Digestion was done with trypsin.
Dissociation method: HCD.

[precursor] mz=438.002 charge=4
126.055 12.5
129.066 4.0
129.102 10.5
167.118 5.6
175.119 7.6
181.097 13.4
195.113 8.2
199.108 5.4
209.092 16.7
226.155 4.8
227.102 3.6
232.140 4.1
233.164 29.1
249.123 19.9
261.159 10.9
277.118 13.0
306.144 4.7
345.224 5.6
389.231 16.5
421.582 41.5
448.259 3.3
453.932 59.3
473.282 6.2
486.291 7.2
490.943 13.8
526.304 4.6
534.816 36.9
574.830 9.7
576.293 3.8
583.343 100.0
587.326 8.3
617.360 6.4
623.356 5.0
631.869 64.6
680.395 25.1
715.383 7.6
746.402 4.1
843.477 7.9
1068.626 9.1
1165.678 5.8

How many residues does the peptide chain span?
16 residues.

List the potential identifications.
  IFEPPPPKKQNGAIGR [99%]

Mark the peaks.
129.066 internal-GA, 167.118 internal-PP-CO, 175.119 y1, 195.113 internal-PP, 199.108 internal-EP-CO, 209.092 internal-EP-H2O, 226.155 internal-PK, 227.102 internal-EP, 232.140 y2, 233.164 a2, 249.123 internal-FE-CO, 261.159 b2, 277.118 internal-FE, 345.224 y3, 389.231 y11^3, 421.582 y12^3, 453.932 y13^3, 473.282 y5, 486.291 y9^2, 526.304 y10-NH3^2, 534.816 y10^2, 574.830 y11-NH3^2, 583.343 y11^2, 587.326 y6, 623.356 y12-NH3^2, 631.869 y12^2, 680.395 y13^2, 715.383 y7, 843.477 y8, 1068.626 y10, 1165.678 y11

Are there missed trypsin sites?
Missed cleavages: 2; C-terminal to K8 and K9.

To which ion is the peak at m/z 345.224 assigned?
Peak at m/z 345.224, assigned y3: the last 3 residues (IGR), charge 1+.

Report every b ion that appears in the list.
b2.